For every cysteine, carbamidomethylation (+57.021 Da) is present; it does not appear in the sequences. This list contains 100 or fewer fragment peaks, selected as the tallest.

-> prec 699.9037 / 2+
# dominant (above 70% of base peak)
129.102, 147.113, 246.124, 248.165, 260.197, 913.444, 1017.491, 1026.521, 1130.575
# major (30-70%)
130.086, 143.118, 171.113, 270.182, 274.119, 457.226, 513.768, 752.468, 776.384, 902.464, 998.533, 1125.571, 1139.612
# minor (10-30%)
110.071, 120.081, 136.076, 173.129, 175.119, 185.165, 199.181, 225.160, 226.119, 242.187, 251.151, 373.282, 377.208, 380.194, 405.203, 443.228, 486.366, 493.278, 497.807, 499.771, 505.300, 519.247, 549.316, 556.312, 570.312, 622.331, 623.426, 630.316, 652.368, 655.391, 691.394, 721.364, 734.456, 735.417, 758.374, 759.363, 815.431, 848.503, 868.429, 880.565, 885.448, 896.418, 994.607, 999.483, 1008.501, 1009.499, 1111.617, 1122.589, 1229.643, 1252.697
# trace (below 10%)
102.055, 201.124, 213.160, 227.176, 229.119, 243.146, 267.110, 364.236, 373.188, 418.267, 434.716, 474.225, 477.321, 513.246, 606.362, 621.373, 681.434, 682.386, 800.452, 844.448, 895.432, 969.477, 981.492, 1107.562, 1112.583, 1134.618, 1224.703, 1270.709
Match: not identified
Observed mass: 1397.793 Da

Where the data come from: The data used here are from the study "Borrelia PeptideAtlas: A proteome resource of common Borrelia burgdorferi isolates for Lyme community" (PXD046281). Sample species: Borreliella burgdorferi. Conditions of this sample: run type: fraction series; strain: B31-5A4; extract: total proteome, high pH reversed-phase fractionation; fraction: fraction 9.